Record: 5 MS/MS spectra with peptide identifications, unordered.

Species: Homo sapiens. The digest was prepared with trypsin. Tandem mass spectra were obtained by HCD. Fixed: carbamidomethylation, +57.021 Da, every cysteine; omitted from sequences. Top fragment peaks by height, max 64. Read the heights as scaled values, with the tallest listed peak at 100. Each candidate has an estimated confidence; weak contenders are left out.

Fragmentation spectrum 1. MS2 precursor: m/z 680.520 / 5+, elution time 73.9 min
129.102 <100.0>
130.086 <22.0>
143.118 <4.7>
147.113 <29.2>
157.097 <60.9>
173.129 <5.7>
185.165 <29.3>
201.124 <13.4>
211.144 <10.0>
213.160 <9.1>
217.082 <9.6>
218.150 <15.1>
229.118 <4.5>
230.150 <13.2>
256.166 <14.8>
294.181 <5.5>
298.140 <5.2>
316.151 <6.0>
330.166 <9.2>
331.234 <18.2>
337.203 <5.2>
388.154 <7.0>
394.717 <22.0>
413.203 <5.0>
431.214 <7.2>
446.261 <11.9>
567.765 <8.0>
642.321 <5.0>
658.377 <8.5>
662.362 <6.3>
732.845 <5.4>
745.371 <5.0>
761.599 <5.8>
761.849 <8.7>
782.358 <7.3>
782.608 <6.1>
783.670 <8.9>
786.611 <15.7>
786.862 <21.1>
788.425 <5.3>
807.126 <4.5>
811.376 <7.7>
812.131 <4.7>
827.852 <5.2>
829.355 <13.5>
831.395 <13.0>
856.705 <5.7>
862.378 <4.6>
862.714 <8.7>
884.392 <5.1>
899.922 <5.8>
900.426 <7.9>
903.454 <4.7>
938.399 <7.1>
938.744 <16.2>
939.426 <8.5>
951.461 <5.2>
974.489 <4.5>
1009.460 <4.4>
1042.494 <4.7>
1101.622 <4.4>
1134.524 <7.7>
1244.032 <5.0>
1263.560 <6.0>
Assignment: [Carbamyl]-LVTDLTKVHTECCHGDLLECADDRADLAK
ID confidence: almost certain, 99%
Peak assignments: 129.10 [a(1)], 130.09 [y(1)-NH3], 147.11 [y(1)], 157.10 [b(1)], 201.12 [y(2)-NH3], 217.08 [internal-TD], 218.15 [y(2)], 229.12 [internal-DL], 230.15 [internal-TK], 256.17 [b(2)], 298.14 [internal-VTD-H2O], 316.15 [internal-VTD], 330.17 [internal-TDL], 331.23 [y(3)], 337.20 [y(6)++], 394.72 [y(7)++], 431.21 [internal-TDLT], 446.26 [y(4)], 567.77 [y(10)++], 745.37 [y(13)++], 783.67 [y(20)+++], 788.43 [y(7)], 829.36 [y(21)+++], 831.40 [y(15)++], 862.38 [y(22)+++], 862.71 [y(22)+++ 13C], 899.92 [y(16)++], 900.43 [y(16)++ 13C], 903.45 [y(8)], 974.49 [y(9)], 1134.52 [y(10)], 1263.56 [y(11)]

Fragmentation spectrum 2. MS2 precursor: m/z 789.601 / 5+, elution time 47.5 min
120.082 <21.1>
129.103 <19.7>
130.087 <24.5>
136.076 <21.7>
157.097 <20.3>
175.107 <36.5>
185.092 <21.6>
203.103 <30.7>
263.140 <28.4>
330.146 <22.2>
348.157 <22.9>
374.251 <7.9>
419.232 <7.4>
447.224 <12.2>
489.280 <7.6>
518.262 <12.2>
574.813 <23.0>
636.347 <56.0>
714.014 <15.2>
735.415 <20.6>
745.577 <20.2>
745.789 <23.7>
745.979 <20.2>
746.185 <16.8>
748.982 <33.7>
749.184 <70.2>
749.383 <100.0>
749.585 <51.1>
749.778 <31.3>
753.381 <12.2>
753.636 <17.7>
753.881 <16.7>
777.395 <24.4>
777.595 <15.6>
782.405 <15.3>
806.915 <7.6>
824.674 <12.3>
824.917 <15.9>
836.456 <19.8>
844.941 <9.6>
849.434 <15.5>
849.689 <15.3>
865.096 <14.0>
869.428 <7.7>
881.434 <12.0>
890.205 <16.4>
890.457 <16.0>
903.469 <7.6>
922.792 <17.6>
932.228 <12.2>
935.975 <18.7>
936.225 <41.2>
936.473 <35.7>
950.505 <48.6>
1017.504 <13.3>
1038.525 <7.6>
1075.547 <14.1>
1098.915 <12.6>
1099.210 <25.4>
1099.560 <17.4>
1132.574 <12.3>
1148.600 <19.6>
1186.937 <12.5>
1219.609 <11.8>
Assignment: TTPSYVAFTDTERLIGDAAKNQVAMNPTNTVFDAKR at M+1
ID confidence: highly likely, 85%
Peak assignments: 120.08 [imm F], 136.08 [imm Y], 175.11 [a(2)], 185.09 [b(2)-H2O], 203.10 [b(2)], 330.15 [internal-PSY-H2O], 348.16 [internal-PSY], 374.25 [y(3)], 419.23 [internal-VAFT], 447.22 [internal-PSYV], 489.28 [y(4)], 518.26 [internal-PSYVA], 574.81 [y(10)++], 636.35 [y(5)], 735.42 [y(6)], 748.98 [y(34)^5], 749.18 [y(34)^5 13C], 749.38 [y(34)^5 13C2], 749.59 [y(34)^5 13C3], 782.41 [y(14)++], 836.46 [y(7)], 903.47 [y(16)++], 950.51 [y(8)], 1038.53 [y(19)++], 1148.60 [y(10)]

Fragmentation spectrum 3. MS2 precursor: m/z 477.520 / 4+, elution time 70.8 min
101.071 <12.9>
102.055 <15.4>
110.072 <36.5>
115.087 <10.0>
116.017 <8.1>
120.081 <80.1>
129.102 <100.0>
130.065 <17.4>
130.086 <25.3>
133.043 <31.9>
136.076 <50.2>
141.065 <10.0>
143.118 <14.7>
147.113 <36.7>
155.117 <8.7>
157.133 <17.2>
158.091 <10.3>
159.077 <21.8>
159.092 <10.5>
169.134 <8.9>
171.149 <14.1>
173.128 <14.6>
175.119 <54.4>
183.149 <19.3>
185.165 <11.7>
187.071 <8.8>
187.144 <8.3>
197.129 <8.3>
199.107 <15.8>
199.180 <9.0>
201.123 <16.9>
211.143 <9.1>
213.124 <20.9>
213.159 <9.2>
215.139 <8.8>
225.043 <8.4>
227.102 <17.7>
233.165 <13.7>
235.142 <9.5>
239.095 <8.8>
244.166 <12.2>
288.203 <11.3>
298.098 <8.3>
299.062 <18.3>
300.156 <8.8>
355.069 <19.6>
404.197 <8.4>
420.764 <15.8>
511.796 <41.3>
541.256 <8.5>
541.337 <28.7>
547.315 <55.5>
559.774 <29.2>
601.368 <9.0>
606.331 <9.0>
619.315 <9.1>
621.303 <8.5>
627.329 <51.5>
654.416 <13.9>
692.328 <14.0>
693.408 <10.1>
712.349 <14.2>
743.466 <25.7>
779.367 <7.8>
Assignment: KLVEALCAAGHRAELLR
ID confidence: highly likely, 90%
Peak assignments: 102.06 [imm E], 110.07 [imm H], 133.04 [imm C(cam)], 158.09 [y(1)-NH3], 175.12 [y(1)], 288.20 [y(2)], 300.16 [internal-VEA], 511.80 [y(9)++], 541.34 [b(5)], 547.32 [y(10)++], 601.37 [y(5)], 627.33 [y(11)++], 654.42 [b(6)]

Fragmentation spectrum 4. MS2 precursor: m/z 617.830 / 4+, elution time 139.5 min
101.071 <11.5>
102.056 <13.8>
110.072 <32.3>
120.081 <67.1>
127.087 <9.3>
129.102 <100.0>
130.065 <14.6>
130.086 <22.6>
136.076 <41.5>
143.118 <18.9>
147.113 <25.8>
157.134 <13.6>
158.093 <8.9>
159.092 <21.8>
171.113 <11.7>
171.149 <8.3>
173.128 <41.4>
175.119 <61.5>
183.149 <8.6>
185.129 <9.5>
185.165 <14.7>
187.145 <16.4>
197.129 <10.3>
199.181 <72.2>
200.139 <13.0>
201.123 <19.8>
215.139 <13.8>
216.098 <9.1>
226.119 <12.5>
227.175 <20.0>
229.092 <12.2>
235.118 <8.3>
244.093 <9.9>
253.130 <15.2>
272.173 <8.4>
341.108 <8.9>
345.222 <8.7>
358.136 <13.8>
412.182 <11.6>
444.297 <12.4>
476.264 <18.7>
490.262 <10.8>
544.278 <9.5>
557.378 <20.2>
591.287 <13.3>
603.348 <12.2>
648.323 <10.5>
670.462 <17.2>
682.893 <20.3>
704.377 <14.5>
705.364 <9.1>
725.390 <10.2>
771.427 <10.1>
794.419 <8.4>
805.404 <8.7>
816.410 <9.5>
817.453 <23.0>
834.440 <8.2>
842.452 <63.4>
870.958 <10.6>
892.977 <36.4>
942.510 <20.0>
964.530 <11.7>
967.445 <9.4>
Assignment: IIGGN[Deamidated]EVTPHSRPYMVLLSLDR
ID confidence: highly likely, 85%
Peak assignments: 102.06 [imm E], 110.07 [imm H], 136.08 [imm Y], 158.09 [y(1)-NH3], 175.12 [y(1)], 199.18 [a(2)], 227.18 [b(2)], 490.26 [y(4)], 603.35 [y(5)], 725.39 [y(12)++], 842.45 [y(14)++], 892.98 [y(15)++], 942.51 [y(16)++]

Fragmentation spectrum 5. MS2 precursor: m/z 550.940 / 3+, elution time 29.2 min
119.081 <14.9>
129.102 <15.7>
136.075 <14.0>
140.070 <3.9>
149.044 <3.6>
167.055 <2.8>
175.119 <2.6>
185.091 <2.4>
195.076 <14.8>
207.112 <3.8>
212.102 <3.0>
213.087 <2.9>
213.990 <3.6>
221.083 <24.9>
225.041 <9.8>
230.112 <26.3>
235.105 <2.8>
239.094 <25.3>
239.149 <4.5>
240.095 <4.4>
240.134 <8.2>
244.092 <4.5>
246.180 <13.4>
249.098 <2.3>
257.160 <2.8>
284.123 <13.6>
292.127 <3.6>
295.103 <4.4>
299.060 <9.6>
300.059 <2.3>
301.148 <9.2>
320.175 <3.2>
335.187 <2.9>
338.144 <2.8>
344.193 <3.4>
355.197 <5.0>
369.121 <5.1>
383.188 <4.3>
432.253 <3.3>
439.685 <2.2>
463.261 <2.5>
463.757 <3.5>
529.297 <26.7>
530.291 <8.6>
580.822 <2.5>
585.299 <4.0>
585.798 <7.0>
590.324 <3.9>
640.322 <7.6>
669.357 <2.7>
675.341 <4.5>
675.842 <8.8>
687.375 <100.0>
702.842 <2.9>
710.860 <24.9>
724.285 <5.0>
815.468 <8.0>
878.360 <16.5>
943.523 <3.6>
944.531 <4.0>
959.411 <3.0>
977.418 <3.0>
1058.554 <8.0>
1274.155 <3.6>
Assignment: TQAYQDQKPGTSGLR at M+1
ID confidence: highly likely, 85%
Peak assignments: 136.08 [imm Y], 175.12 [y(1)], 207.11 [internal-AY-CO], 212.10 [b(2)-H2O], 213.09 [b(2)-NH3], 230.11 [b(2)], 235.11 [internal-AY], 244.09 [internal-QD], 257.16 [internal-QK], 284.12 [b(3)-NH3], 292.13 [internal-YQ], 301.15 [b(3)], 335.19 [y(7)-H2O++], 344.19 [y(7)++], 432.25 [y(4)], 463.26 [y(9)-H2O++], 463.76 [y(9)-NH3++], 585.30 [y(11)-NH3++], 585.80 [y(11)-NH3++ 13C], 590.32 [y(6)], 669.36 [y(7)-H2O], 675.34 [y(12)++], 675.84 [y(12)++ 13C], 687.38 [y(7)], 710.86 [y(13)++], 815.47 [y(8)], 943.52 [y(9)], 944.53 [y(9) 13C], 1058.55 [y(10)]